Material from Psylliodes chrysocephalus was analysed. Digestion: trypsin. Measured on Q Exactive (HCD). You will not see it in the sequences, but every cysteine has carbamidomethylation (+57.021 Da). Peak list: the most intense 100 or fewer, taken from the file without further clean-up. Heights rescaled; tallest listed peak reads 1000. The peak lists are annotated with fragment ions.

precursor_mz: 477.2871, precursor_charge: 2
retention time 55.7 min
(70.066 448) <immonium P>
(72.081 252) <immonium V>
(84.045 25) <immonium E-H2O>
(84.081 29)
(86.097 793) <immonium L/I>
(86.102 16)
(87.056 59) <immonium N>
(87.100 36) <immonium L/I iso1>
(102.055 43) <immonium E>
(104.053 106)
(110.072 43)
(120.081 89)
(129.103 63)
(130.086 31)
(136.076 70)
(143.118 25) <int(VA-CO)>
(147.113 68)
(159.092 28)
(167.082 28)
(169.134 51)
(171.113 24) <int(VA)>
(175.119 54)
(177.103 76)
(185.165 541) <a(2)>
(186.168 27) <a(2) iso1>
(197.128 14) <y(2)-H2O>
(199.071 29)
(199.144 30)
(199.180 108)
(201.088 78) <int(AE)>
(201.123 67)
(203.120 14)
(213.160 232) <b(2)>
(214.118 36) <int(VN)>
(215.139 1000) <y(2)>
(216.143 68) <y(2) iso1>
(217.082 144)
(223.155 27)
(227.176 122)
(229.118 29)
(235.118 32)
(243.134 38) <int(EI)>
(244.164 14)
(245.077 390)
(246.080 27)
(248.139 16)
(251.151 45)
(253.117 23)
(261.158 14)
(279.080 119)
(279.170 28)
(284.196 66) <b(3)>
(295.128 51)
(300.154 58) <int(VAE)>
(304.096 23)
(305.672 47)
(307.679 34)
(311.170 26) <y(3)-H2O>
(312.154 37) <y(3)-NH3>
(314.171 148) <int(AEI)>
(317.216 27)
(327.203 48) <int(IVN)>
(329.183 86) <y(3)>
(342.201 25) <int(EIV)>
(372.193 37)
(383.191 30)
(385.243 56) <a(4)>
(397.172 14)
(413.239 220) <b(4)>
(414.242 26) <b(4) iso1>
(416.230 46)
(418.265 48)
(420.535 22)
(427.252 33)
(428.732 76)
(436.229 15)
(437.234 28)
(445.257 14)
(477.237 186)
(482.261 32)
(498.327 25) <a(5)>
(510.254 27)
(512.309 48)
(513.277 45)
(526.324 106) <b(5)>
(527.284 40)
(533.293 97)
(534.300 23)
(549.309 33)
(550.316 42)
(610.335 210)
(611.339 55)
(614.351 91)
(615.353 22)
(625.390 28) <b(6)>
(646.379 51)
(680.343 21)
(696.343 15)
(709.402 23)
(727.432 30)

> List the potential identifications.
IVAEIVNPV
Certainty: 0.98

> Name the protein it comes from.
lactoylglutathione lyase (PSYICH_LOCUS5317, A0A9P0G8V7), residues 240 to 248.